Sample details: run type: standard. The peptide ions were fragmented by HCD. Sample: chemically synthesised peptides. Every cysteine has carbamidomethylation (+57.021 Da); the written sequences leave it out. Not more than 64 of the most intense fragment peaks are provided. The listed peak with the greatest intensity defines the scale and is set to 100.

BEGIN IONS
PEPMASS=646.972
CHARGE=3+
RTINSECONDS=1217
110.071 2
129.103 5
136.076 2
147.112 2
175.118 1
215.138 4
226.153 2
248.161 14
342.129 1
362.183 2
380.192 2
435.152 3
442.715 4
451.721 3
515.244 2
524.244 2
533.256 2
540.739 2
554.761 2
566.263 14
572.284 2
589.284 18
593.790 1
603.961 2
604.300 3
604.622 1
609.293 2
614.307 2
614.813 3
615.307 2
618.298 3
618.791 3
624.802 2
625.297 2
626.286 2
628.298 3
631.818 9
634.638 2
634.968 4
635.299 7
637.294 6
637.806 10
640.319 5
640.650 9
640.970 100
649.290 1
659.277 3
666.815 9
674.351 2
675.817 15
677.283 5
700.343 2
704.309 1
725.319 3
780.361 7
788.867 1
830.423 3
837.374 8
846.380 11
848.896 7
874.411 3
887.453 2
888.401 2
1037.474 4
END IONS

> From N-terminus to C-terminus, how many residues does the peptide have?
Length: 16 residues.

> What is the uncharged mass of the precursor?
Mass (neutral) 1937.894 Da, computed as (m/z − 1.00728) × 3.

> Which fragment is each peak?
640.970 [p-H2O^3+]; 589.284 [y5]; 675.817 [b11^2+]; 248.161 [y2]; 566.263 [y14^3+]; 846.380 [b14^2+]; 631.818 [y11^2+]; 666.815 [b11-H2O^2+]; 837.374 [b14-H2O^2+]; 848.896 [y14^2+]; 780.361 [y13^2+]; 129.103 [y1-H2O]; 677.283 [b5]; 1037.474 [y9]; 442.715 [b7-H2O^2+]; 215.138 [a2]; 451.721 [b7^2+]; 618.298 [b10^2+]; 874.411 [y8]; 604.300 [y15^3+ M+1]; 659.277 [b5-H2O]; 533.256 [b8^2+]; 147.112 [y1]; 700.343 [y12^2+]; 380.192 [b3]; 603.961 [y15^3+]; 362.183 [b3-H2O]; 888.401 [b15-NH3^2+]; 674.351 [PKYGID internal]; 226.153 [PK internal]; 524.244 [b8-H2O^2+]; 609.293 [b10-H2O^2+]; 110.071 [Imm-H]; 136.076 [Imm-Y]; 649.290 [a5]; 704.309 [y6]; 788.867 [b13^2+]; 342.129 [DPE internal]

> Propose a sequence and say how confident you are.
#1 EIHCHPKYGIDPEDTK (very strong, 99%)